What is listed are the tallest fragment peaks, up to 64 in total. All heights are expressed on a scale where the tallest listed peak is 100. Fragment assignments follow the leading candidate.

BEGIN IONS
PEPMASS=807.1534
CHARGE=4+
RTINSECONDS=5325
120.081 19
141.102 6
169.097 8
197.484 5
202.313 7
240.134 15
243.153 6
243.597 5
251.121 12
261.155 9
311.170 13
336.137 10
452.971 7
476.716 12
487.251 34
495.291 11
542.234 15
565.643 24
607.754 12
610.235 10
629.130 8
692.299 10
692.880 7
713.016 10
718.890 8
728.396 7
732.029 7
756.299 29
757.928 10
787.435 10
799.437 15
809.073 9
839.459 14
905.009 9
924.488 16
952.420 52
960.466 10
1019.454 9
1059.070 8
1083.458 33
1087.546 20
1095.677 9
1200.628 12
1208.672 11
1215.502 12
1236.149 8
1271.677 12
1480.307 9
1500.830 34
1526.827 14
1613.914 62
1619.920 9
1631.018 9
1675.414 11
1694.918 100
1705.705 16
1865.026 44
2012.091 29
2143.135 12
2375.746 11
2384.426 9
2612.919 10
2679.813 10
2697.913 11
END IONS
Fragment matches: y2 +NK = 261.16, y4 +PE = 487.25, y7 +TAK = 787.44, y8 +H = 924.49, y9 +Y = 1087.55, y10 +I = 1200.63, y11 +A = 1271.68, y12(2+) +L = 692.88, y13(2+) +A = 728.40, y14 +A = 1526.83, y15(2+) +A = 799.44, y16 +P = 1694.92, y16(3+) = 565.64, y18 +GL = 1865.03, y19 +F = 2012.09, y20 +M = 2143.14, b6 = 756.30, b8 +PV = 952.42, b9 +M = 1083.46, y16-NH3(2+) = 839.46, b6-CH4SO = 692.30, internal-PA-CO = 141.10, internal-PA = 169.10, internal-PAA = 240.13, internal-PAAA = 311.17, internal-MFG = 336.14, internal-PAAALA = 495.29, immonium F = 120.08
Candidates, best first:
1. FM(ox)QGEFPVMMFGLPAAALAIYHTAKPENK | 99%
Precursor mass error: -0.5 ppm
Share of listed intensity explained: 58%
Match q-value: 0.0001
Protein match: PTS system glucose-specific EIICBA component (ptsG, Q99X32)
Location: 273-301
Neutral mass: 3224.584 Da
Residues the ladder does not order: F1-F6, P7-V8, G12-L13, T23-K25, P26-E27, N28-K29

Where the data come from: Organism of origin: Staphylococcus aureus. Insoluble protein fraction digested with trypsin by microwave-assisted digestion (60°C, 30 min), dried, dissolved in 0.1% formic acid; nanoAcquity UPLC coupled to Q Exactive, HCD fragmentation. Sample details: extract: insoluble protein fraction, trypsin digest. Proteins were cut into peptides with trypsin. Acquisition was done on Q Exactive.